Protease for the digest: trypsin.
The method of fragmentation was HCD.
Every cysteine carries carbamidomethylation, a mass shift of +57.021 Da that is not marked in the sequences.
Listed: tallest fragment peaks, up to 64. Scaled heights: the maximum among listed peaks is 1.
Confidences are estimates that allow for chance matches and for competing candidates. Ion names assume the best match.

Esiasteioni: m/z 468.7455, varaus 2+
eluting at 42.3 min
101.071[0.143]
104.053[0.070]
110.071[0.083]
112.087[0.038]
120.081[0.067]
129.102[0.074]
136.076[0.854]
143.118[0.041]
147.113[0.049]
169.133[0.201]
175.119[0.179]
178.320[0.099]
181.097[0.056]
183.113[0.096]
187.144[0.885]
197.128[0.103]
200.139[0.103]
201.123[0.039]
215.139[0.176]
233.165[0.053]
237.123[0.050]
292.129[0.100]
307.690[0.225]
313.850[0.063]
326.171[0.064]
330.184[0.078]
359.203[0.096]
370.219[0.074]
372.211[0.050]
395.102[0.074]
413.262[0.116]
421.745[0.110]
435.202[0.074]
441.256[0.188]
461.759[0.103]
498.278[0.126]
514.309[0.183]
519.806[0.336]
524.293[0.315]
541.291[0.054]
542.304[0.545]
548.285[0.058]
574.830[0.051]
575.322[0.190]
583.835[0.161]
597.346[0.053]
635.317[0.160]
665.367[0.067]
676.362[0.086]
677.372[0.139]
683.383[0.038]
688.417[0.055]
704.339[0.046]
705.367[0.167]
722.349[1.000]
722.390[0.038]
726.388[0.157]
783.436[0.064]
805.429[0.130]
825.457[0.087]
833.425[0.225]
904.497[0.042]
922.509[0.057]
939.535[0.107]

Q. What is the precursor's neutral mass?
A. The value is 935.476 Da, the product of (m/z − 1.00728) and 2.

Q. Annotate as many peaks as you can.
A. 175.119 is y1, 435.202 is y3, 548.285 is y4, 635.317 is y5, 722.349 is y6, 215.139 is b2, 704.339 is y6-18, 197.128 is b2-18, 187.144 is a2, 104.053 is imm(M), 112.087 is imm(R-17)

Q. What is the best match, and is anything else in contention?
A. TLSSLMER - confident
Likely interfering peptide: RVGGATYQVPVEVRPSR, charge 4, m/z 468.51; its peaks: 359.203 is y3, 370.219 is b4, 441.256 is b5, 542.304 is b6, 705.367 is b7, 833.425 is b8, 939.535 is y8